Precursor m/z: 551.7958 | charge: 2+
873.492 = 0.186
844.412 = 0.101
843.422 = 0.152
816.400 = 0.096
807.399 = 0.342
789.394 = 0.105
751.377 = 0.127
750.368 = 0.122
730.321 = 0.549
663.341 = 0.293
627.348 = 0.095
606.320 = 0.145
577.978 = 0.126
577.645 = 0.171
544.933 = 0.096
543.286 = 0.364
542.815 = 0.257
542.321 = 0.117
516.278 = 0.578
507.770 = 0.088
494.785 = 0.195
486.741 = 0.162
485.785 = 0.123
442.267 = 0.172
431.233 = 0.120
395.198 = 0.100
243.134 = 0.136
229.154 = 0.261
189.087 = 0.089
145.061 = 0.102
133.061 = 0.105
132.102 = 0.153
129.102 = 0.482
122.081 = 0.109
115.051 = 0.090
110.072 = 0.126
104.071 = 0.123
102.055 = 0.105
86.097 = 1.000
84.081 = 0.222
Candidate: unassigned

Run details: Sample: Homo sapiens. Experimental condition: strain: HMy2.C1R transfected with HLA-B*40:02; material: B lymphoblastoid cells; extract: HLA class I-bound peptides (W6/32 immunoaffinity, acid elution). Undigested sample; no protease applied. Measured on Q Exactive (HCD).